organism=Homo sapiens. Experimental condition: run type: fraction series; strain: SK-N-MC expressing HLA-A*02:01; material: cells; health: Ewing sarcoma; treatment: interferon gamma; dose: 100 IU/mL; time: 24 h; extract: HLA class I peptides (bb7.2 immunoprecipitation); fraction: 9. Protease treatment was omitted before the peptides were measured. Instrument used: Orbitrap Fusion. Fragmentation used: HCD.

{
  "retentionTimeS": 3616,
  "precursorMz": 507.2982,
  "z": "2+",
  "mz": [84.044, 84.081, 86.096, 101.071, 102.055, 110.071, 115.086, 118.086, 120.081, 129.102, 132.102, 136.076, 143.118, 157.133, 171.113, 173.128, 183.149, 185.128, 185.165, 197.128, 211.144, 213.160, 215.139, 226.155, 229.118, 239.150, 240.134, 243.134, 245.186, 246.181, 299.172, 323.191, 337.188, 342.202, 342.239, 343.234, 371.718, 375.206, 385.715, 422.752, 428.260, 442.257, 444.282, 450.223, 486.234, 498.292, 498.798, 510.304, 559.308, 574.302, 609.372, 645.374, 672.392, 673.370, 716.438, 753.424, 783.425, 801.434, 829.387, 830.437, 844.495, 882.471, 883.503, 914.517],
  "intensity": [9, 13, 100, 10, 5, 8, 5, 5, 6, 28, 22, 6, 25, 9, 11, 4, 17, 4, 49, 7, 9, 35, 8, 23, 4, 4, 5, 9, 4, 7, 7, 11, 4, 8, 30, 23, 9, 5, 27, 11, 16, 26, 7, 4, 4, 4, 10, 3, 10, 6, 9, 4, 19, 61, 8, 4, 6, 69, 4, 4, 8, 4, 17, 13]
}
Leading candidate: VLEIDTPKV (0.99)
Calculated monoisotopic mass: 1012.5805 Da | Precursor mass error: +1.4 ppm | Matched intensity: 42% | Backbone bonds with an ion: 8 of 8 | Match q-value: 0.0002 | Protein match: Collagen alpha-1(V) chain (COL5A1, P20908) | Residues: 1799-1807 | Protein's organism: Homo sapiens | Precursor neutral mass: 1012.582 Da | Stretches of unproven order: none
Assigned peaks:
- E-H2O immonium, 84.044
- K-NH3 immonium, 84.081
- L/I immonium, 86.096
- E immonium, 102.055
- y1, 118.086
- a2, 185.165
- b2, 213.160
- y2, 246.181
- b3, 342.202
- y3, 343.234
- y4, 444.282
- prec-H2O^2, 498.292
- y5, 559.308
- y6, 672.392
- y7-H2O, 783.425
- y7, 801.434
- y8, 914.517
Probably mixed in: GLQKM[Oxidation]VPLL (2+, m/z 507.80): y1 132.102, b2 171.113, y2 245.186, b3 299.172, y3 342.239, b5 574.302, b6 673.370, y6 716.438, y7 844.495, b8 883.503